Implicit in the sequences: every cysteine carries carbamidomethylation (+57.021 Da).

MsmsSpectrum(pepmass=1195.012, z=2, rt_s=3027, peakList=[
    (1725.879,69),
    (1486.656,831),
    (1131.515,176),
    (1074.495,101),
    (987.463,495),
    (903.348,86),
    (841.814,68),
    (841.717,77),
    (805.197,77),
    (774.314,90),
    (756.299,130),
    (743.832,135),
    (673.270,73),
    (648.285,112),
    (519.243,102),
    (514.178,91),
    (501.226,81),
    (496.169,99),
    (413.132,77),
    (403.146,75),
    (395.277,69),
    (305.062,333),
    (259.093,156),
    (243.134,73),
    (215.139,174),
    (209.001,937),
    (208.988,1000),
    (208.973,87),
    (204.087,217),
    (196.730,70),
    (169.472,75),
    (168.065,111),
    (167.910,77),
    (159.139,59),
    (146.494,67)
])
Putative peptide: EIEEGDTEPEEGSPLEEENEK
Match probability: 99%
Next best: none close
Molecular formula: C97H149N23O47; Theoretical neutral mass: 2387.9976 Da; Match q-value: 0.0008; Order not fixed by the main ion series: E1-I2, G5-D6, P9-E11, P14-E16, E18-K21
Fragment annotation: {"y4": 519.243, "y5": 648.285, "y8": 987.463, "y9": 1074.495, "y10": 1131.515, "y13": 1486.656, "y13(2+)": 743.832, "b2": 243.134, "b4": 501.226, "b6": 673.270, "b7": 774.314, "b8": 903.348, "b7-H2O": 756.299, "a2": 215.139, "int. EE": 259.093, "int. EGDT": 403.146}

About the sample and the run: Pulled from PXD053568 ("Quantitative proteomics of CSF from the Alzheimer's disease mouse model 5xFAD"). Derived from Mus musculus. Sample conditions: material: cerebrospinal fluid. Proteolytic enzyme: trypsin. Run on Q Exactive HF, fragmented with HCD.